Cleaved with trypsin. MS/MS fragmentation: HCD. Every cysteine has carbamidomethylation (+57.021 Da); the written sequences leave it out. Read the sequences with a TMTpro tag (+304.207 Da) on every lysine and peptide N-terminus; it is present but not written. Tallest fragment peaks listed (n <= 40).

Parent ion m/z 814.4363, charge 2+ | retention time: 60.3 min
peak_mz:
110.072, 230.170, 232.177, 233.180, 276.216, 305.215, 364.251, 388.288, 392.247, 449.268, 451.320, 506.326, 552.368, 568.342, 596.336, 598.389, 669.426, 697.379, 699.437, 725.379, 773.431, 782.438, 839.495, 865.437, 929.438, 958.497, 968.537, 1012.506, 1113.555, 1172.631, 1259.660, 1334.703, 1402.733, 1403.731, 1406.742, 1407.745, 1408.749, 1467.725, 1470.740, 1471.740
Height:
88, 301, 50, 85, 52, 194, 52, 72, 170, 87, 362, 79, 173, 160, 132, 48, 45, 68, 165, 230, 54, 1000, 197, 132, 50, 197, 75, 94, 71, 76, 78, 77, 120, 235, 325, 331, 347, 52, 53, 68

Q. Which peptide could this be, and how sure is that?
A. SGFEGM[Oxidation]FTK (near certain, 99%)

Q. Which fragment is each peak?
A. 451.320 = y1+, 552.368 = y2+, 699.437 = y3+, 392.247 = b1+, 449.268 = b2+, 596.336 = b3+, 725.379 = b4+, 929.438 = b6+, 839.495 = y5-CH4SO+, 968.537 = y6-CH4SO+, 1172.631 = y8-CH4SO+, 865.437 = b6-CH4SO+, 1012.506 = b7-CH4SO+, 1113.555 = b8-CH4SO+, 364.251 = a1+, 568.342 = a3+, 782.438 = parent-CH4SO++, 305.215 = tag ion

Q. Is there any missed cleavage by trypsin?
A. Zero missed sites.